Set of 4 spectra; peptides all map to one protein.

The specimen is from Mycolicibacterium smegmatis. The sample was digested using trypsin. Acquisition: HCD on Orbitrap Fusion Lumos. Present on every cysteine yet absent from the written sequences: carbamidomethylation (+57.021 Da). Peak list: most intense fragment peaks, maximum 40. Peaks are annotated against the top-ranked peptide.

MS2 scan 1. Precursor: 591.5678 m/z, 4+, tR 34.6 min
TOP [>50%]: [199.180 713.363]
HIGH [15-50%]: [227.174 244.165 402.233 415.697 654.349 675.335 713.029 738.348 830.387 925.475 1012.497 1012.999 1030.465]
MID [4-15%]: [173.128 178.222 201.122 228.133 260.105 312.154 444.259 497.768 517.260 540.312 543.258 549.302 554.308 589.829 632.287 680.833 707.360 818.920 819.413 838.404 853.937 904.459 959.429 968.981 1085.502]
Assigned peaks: 244.165 y_2 +PK | 402.233 y_4 +SA | 517.260 y_5 +D | 632.287 y_6 +D | 830.387 y_8 +PT | 415.697 y_8(2+) | 959.429 y_9 +E | 1030.465 y_10 +A | 853.937 y_16(2+) | 904.459 y_17(2+) +T | 968.981 y_18(2+) +E | 1012.497 y_19(2+) +S | 675.335 y_19(3+) | 713.029 y_20(3+) +L | 227.174 b_2 +LL | 707.360 b_20(3+) | 199.180 a_2 | 173.128 internal-LS-CO | 201.122 internal-LS | 228.133 internal-LN | 713.363 y_20(3+) iso1 | 1012.999 y_19(2+) iso1
Possible identities:
* LLLSETALNKHLAEPTDDSAPK | 99%

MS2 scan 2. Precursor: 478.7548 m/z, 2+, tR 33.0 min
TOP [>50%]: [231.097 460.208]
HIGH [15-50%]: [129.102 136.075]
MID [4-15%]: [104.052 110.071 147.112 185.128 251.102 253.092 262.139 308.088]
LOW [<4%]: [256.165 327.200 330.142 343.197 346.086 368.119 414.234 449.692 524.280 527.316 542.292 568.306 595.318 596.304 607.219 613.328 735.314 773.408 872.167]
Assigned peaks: 231.097 y_2 +PD | 185.128 b_2 +LA | 256.165 b_3 +A | 327.200 b_4 +A | 613.328 b_7 +QTG | 595.318 b_7-H2O | 596.304 b_7-NH3
Possible identities:
* LAAAQTGLPD | 99%

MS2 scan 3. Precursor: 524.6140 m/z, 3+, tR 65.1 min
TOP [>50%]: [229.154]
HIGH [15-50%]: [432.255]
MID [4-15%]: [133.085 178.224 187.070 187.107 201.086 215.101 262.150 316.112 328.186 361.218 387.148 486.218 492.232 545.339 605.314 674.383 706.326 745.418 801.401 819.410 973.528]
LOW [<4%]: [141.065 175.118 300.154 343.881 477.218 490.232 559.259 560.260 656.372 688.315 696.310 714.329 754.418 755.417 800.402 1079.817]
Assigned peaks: 175.118 y_1 +R | 262.150 y_2 +S | 361.218 y_3 +V | 432.255 y_4 +A | 545.339 y_5 +L | 674.383 y_6 +E | 745.418 y_7 +A | 973.528 y_9 +DL | 187.070 b_2 +AD | 316.112 b_3 +E | 387.148 b_4 +A | 486.218 b_5 +V | 714.329 b_7 +ID | 656.372 y_6-H2O | 696.310 b_7-H2O | 300.154 internal-EAV | 328.186 internal-VID
Possible identities:
* ADEAVIDLAELAVSR | 99%

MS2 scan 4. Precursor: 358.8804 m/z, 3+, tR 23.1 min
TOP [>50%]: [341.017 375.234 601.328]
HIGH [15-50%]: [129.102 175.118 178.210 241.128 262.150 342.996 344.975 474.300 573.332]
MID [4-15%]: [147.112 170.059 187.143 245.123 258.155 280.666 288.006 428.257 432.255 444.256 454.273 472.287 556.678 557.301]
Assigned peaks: 175.118 y_1 +R | 262.150 y_2 +S | 375.234 y_3 +L | 474.300 y_4 +V | 258.155 b_2 +TR | 472.287 b_4 +LT | 601.328 b_5 +E | 245.123 y_2-NH3 | 241.128 b_2-NH3 | 454.273 b_4-H2O | 573.332 a_5
Possible identities:
* TRLTEVLSR | 99%

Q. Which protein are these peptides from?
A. ATP synthase subunit b-delta (atpFH, A0R203).

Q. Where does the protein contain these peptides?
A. LLLSETALNKHLAEPTDDSAPK (212-233), ADEAVIDLAELAVSR (357-371), TRLTEVLSR (391-399), LAAAQTGLPD (436-445).

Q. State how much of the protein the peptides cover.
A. 13% coverage, from 56 of 445 residues.